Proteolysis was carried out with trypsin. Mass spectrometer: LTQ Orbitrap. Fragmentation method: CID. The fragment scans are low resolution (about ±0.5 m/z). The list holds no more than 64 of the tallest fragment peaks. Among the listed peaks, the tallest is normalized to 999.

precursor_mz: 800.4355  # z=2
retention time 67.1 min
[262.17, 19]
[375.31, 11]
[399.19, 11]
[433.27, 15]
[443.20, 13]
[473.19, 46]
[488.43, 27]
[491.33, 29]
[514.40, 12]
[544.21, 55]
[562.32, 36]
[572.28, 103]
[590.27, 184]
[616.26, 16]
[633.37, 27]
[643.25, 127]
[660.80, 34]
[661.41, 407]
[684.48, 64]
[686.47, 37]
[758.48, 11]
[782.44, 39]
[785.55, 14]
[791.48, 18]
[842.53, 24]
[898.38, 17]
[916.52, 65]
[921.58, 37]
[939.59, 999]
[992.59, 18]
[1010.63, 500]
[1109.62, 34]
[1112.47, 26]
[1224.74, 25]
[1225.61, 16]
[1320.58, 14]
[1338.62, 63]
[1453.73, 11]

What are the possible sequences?
1) EVFDVAPGTPVLLDK (prob. 99%)

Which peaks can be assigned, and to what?
mz,ion
939.59,y9
1010.63,y10
661.41,b6
590.27,b5
643.25,b6-18
572.28,b5-18
916.52,b9
684.48,y6
1338.62,b13
473.19,b4-18
921.58,y9-18
686.47,y13^2
562.32,a5
1109.62,y11
491.33,b4
633.37,a6
488.43,y4
1112.47,b11
1224.74,y12
842.53,y8
262.17,y2
992.59,y10-18
758.48,b7
375.31,y3

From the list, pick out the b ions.
b4, b5, b6, b7, b9, b11 and b13.